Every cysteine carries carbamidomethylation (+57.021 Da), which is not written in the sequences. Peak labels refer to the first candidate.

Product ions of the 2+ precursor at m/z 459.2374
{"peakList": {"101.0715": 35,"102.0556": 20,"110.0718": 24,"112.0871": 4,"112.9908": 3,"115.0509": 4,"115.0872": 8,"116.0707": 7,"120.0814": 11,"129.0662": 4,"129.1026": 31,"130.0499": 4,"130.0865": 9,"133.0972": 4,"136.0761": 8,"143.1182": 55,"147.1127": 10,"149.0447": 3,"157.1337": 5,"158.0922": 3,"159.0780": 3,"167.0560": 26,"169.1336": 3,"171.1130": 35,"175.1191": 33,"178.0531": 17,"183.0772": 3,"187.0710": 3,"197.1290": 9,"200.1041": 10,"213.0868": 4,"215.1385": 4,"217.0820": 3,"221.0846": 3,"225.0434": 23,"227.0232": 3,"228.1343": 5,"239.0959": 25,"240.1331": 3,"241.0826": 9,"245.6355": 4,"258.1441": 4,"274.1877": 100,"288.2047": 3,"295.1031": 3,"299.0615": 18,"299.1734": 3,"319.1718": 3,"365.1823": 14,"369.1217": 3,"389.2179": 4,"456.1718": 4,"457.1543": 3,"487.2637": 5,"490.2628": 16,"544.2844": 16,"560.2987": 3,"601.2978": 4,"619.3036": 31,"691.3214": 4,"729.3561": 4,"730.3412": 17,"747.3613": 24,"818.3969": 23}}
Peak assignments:
175.12	y1 +R
274.19	y2 +V
389.22	y3 +D
490.26	y4 +T
245.64	y4++
619.30	y5 +E
747.36	y6 +Q
818.40	y7 +A
171.11	b2 +VA
299.17	b3 +Q
158.09	y1-NH3
601.30	y5-H2O
729.36	y6-H2O
730.34	y6-NH3
365.18	y6-H2O++
143.12	a2
200.10	internal AQ
217.08	internal TD
101.07	imm. Q
102.06	imm. E
112.09	imm. R-NH3
Peptide candidates: {"VAQETDVR": "almost certain"}
Modifications: none | Precursor error: -1.3 ppm | Intensity explained: 56% | Bond coverage: 7 of 7 | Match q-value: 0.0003 | Measured neutral mass: 916.460 Da | Residues whose order the peaks leave open: none

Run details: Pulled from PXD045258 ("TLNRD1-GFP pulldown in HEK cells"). Sample origin: Homo sapiens. Experimental condition: strain: HEK293T; material: cell lysate; genotype: transient expression of GFP-TLNRD1; treatment: GFP-TLNRD1 bait; medium: DMEM with 10% fetal bovine serum; extract: GFP-Trap pulldown. The proteins underwent trypsin digestion. Instrument = Orbitrap Fusion Lumos; fragmentation = HCD.